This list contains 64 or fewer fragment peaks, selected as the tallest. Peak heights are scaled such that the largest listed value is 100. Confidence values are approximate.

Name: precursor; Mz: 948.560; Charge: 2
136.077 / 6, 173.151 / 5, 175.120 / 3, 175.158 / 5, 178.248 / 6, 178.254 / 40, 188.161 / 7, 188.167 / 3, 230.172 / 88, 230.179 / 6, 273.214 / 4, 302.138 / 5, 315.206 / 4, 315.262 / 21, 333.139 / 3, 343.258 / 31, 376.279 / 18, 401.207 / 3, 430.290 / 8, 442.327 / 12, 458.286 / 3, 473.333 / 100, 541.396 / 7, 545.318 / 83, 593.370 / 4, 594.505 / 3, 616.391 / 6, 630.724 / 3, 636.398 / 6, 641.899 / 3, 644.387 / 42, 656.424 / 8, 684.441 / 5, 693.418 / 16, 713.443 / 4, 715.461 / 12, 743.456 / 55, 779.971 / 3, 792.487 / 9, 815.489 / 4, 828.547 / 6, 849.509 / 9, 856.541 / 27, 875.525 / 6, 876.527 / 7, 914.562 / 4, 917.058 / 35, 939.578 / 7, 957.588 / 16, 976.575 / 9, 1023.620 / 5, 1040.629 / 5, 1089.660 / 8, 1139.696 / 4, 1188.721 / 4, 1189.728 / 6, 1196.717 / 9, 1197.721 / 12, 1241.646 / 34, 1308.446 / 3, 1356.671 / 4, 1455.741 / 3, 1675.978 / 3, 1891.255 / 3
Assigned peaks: 376.279 -> y1 +K(+229.16); 473.333 -> y2 +P; 636.398 -> y3 +Y; 693.418 -> y4 +G; 792.487 -> y5 +V; 343.258 -> b1 +(+229.16)-L; 430.290 -> b2 +S; 545.318 -> b3 +D; 644.387 -> b4 +V; 743.456 -> b5 +V; 856.541 -> b6 +I; 957.588 -> b7 +T; 875.525 -> y6-CH4SO; 976.575 -> y7-CH4SO; 1089.660 -> y8-CH4SO; 939.578 -> b7-H2O; 1040.629 -> b8-CH4SO; 1139.696 -> b9-CH4SO; 1196.717 -> b10-CH4SO; 315.262 -> a1; 616.391 -> a4; 715.461 -> a5; 828.547 -> a6; 302.138 -> SDV internal; 401.207 -> SDVV internal; 136.077 -> Imm-Y; 230.172 -> whole tag; 876.527 -> y6-CH4SO isotope; 1197.721 -> b10-CH4SO isotope
Leading candidate: (+229.16)-LSDVVITM(+15.99)VGYPK(+229.16)
Confidence: near certain
PTMs: a TMT 6/10/11-plex tag on the N-terminus, oxidation on M8 and a TMT 6/10/11-plex tag on K13; Formula: C81[13C]8H148N16[15N]2O24S; Calculated mass: 1895.0844 Da; Cleavages seen: 12 of 12; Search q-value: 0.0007; Source protein: 6-phosphogluconate dehydrogenase NAD-binding (Dhaf_1318, B8G256); Taxon: Desulfitobacterium hafniense; Order not shown by the fragments: none

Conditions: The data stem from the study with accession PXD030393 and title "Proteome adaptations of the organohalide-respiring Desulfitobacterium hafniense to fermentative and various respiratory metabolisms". Taxon: Desulfitobacterium hafniense DCB-2. Sample details: strain: DCB-2; material: cells; extract: OFF-Gel peptide fraction; fraction: 07. The peptides result from digestion with trypsin. Mass spectrometer Orbitrap Fusion Lumos, fragmentation HCD.